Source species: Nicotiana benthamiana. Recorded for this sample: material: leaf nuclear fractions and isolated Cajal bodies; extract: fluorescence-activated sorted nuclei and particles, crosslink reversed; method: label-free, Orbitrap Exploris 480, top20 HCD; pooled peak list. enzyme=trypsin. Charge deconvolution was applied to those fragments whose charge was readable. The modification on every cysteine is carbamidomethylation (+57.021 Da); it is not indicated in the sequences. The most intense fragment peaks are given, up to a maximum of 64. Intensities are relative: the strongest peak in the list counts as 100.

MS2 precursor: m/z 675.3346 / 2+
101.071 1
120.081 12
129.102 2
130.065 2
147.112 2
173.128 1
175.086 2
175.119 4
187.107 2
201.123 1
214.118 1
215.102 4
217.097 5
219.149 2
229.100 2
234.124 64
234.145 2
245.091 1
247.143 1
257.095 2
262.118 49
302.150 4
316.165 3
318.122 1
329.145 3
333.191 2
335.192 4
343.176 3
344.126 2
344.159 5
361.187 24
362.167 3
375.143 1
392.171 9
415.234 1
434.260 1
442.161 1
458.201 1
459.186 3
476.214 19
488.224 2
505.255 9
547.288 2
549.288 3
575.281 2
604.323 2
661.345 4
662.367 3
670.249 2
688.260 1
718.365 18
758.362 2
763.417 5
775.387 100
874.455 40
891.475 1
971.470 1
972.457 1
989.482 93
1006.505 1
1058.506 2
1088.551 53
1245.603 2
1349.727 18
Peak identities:
175.119: y(1)
392.171: y(3)
505.255: y(4)
604.323: y(5)
661.345: y(6)
718.365: y(7)
775.387: y(8)
874.455: y(9)
989.482: y(10)
1088.551: y(11)
262.118: b(2)
361.187: b(3)
476.214: b(4)
575.281: b(5)
318.122: y(2)-NH3
375.143: y(3)-NH3
488.224: y(4)-NH3
758.362: y(8)-NH3
971.470: y(10)-H2O
972.457: y(10)-NH3
245.091: b(2)-NH3
343.176: b(3)-H2O
344.159: b(3)-NH3
458.201: b(4)-H2O
459.186: b(4)-NH3
234.124: a(2)
333.191: a(3)
547.288: a(5)
187.107: int(VD-CO)
214.118: int(VGG)
215.102: int(VD)
219.149: int(FV-CO)
247.143: int(FV)
329.145: int(DVGG)
120.081: Imm-F
Interpretation: NFVDVGGGVLGCR (near certain)
Modified residues: only the fixed ones
Formula: C57H92N18O18S
Theoretical neutral mass: 1348.6558 Da
Mass error: -0.8 ppm
Explained intensity: 87%
Cleavages seen: 10 of 12
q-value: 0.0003
Order taken from the database: N1-F2, G11-C12